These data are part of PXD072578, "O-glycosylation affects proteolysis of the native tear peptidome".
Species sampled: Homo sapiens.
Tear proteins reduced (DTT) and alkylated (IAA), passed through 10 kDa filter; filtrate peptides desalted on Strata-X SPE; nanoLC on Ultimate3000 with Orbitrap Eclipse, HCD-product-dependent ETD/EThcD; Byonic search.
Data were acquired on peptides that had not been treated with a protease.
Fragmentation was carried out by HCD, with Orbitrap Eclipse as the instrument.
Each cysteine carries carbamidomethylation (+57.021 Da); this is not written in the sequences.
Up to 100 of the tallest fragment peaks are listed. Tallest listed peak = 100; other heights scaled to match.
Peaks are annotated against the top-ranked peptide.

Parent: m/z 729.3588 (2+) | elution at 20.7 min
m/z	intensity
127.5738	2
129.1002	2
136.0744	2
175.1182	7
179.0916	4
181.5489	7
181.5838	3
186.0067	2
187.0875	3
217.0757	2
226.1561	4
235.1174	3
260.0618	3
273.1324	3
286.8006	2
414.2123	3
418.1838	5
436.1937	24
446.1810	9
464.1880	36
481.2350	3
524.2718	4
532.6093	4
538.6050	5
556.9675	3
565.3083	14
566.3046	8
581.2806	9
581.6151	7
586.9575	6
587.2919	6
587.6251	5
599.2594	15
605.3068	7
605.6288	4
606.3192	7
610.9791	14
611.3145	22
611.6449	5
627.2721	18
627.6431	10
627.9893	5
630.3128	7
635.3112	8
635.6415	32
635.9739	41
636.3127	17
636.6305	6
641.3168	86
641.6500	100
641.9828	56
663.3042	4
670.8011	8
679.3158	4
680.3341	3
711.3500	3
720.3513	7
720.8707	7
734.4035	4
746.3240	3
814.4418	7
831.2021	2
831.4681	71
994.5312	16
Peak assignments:
| m/z | ion |
|---|---|
| 136.0744 | immonium Y |
| 175.1182 | y1 |
| 436.1937 | a5 |
| 446.1810 | b5-H2O |
| 464.1880 | b5 |
| 566.3046 | y10²⁺ |
| 606.3192 | y6 |
| 720.3513 | parent-H2O²⁺ |
| 814.4418 | y8-NH3 |
| 831.4681 | y8 |
| 994.5312 | y9 |
Potential peptides:
- (-17.03)-QAGSHYPKSGSTVR 90%
Chemical formula: C62H96N20O21
Theoretical neutral mass: 1456.7059 Da
Intensity explained: 24%
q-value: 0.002
Residues whose order the peaks leave open: Q1-S4, P7-K8, S9-V13